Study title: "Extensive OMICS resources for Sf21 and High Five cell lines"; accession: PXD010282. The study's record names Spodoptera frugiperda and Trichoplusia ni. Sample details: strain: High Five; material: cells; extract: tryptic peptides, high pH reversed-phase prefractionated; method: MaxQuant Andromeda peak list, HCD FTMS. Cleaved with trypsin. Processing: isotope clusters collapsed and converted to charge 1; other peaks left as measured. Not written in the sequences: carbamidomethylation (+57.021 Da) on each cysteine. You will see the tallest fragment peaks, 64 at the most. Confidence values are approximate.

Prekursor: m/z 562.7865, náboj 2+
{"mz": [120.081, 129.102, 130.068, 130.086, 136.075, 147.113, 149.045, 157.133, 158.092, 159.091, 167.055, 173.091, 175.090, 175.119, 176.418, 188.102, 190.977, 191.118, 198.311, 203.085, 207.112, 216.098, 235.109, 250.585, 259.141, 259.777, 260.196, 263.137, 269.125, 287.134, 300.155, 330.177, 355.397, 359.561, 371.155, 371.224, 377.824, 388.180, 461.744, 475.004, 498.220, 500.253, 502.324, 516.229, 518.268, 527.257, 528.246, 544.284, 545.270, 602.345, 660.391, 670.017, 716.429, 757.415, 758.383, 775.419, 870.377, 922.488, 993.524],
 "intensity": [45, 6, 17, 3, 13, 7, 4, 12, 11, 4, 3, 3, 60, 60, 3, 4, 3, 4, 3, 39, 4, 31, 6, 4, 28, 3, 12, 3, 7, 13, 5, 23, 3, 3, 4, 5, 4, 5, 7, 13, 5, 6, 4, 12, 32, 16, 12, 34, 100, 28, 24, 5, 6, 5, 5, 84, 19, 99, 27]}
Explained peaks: [(922.488, "y8"), (775.419, "y7"), (175.090, "a2"), (120.081, "imm(F)"), (203.085, "b2"), (993.524, "y9"), (660.391, "y6"), (260.196, "y2"), (147.113, "y1"), (461.744, "y8++"), (129.102, "y1-H2O"), (757.415, "y7-H2O"), (502.324, "y4"), (130.086, "y1-NH3")]
Best hit: MAFN[Deamidated]GTLEIK
How sure: 99%
Mods: deamidation on N4
Chemical formula: C50H81N11O16S
Monoisotopic mass: 1123.5583 Da
Precursor mass error: +0.1 ppm
Matched intensity: 42%
Bond coverage: 7 of 9
Source protein: Protein transport protein SEC23 (LOC113504818, A0A7E5WS01)
Measured neutral mass: 1123.558 Da
Order not fixed by the main ion series: G5-T6, L7-E8